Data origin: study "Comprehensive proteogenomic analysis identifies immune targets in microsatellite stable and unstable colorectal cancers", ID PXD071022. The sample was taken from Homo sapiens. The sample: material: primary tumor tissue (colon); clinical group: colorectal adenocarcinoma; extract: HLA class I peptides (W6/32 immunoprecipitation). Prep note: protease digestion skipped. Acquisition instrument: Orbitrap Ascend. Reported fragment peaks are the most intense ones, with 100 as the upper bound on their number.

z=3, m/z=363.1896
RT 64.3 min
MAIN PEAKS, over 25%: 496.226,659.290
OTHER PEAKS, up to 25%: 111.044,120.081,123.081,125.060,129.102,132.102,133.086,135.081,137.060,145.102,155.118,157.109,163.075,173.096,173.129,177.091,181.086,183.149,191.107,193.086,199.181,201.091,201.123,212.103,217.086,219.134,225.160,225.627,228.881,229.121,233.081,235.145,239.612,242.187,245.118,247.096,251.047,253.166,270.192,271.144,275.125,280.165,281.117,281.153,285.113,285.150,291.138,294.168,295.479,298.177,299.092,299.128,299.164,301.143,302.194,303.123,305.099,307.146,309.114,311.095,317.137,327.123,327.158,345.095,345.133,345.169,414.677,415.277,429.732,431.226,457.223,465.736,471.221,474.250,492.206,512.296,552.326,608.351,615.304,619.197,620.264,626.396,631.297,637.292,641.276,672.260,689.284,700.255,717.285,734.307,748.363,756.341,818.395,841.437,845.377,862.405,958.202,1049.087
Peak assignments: 132.102 -> y1 +L | 219.134 -> y2 +S | 294.168 -> b2 +RH | 496.226 -> b4 +SD | 659.290 -> b5 +Y | 756.341 -> b6 +P | 201.123 -> y2-H2O | 457.223 -> y8-H2O^2 | 239.612 -> b4-H2O^2 | 641.276 -> b5-H2O | 631.297 -> a5 | 280.165 -> internal PLS-H2O | 298.177 -> internal PLS
Best hit: RHSDYPLSL (prob. 99%)
Theoretical neutral mass: 1086.5458 Da
Bond coverage: 6 of 8
Protein: GDP-fucose protein O-fucosyltransferase 4 (FUT11, Q495W5)
Protein positions: 173-181
Measured neutral mass: 1086.547 Da